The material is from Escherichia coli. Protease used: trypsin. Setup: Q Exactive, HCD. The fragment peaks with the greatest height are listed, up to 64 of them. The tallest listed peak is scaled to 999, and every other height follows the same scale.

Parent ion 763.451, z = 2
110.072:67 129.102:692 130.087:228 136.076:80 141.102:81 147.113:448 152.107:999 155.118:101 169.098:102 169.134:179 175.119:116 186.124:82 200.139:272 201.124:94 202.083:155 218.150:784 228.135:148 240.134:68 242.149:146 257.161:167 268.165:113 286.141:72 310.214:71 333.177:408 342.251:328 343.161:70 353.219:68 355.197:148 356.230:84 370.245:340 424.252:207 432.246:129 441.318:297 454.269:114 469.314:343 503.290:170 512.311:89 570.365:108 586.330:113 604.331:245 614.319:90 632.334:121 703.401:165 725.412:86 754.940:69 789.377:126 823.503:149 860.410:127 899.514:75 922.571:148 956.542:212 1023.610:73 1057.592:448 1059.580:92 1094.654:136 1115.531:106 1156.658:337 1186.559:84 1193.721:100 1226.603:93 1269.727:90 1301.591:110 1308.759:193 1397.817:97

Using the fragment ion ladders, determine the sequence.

The precursor is at m/z 763.451, its charge is 2+, and its neutral mass is 1524.887 Da.

Here is the y series, read from the C-terminus and starting from water plus a proton (19.018):
y1 147.113: +128.095 = K
y2 218.150: +71.037 = A
y3 333.177: +115.027 = D
y4 432.246: +99.069 = V
y5 503.290: +71.044 = A
y6 604.331: +101.041 = T
y7 703.401: +99.070 = V
y? 899.514: +196.113 = a gap that fits P + V (order open)
y? 956.542: +57.028 = G
y? 1057.592: +101.050 = T
y? 1156.658: +99.066 = V
y? 1269.727: +113.069 = L/I
What remains between the final y ion and the whole peptide (MH+)? 256.17 = a gap that fits K + Q (order open)

b ladder, starting at 1.007 for a proton, read from the N-terminus:
b2 186.124: +185.117 = a gap that fits G + K (order open)
b3 257.161: +71.037 = A
b4 370.245: +113.084 = L/I
b5 469.314: +99.069 = V
b6 570.365: +101.051 = T
b8 823.503: +253.138 = a gap that fits P + R (order open)
b9 922.571: +99.068 = V
b10 1023.610: +101.039 = T
b11 1094.654: +71.044 = A
b12 1193.721: +99.067 = V
b13 1308.759: +115.038 = D
End of the b ladder to MH+ - H2O: 199.13 = a gap that fits A + K (order open)

Reading, N- to C-terminus: <gap 185.117>ALVTG<gap 196.113>VTAVDAK (unresolved stretches are given as masses). Read L as L or I.

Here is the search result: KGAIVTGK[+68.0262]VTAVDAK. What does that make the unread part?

185.117 = KG (calculated 185.116)
196.113 = K[+68.0262] (calculated 196.121)
Whole peptide: calculated 1524.888 Da, measured 1524.887.

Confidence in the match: 0.99
Ion assignments:
m/z 147.11: y1+
m/z 218.15: y2+
m/z 333.18: y3+
m/z 432.25: y4+
m/z 503.29: y5+
m/z 604.33: y6+
m/z 703.40: y7+
m/z 899.51: y8+
m/z 956.54: y9+
m/z 1057.59: y10+
m/z 1156.66: y11+
m/z 1269.73: y12+
m/z 1397.82: y14+
m/z 186.12: b2+
m/z 257.16: b3+
m/z 370.25: b4+
m/z 469.31: b5+
m/z 570.37: b6+
m/z 823.50: b8+
m/z 922.57: b9+
m/z 1023.61: b10+
m/z 512.31: b10++
m/z 1094.65: b11+
m/z 1193.72: b12+
m/z 1308.76: b13+
m/z 129.10: y1-H2O+
m/z 130.09: y1-NH3+
m/z 200.14: y2-H2O+
m/z 201.12: y2-NH3+
m/z 169.10: b2-NH3+
m/z 240.13: b3-NH3+
m/z 353.22: b4-NH3+
m/z 342.25: a4+
m/z 441.32: a5+
m/z 754.94: parent-NH3++
m/z 242.15: int(GAI)
m/z 286.14: int(AVD)
m/z 355.20: int(TGK[+68.0262])
m/z 454.27: int(VTGK[+68.0262])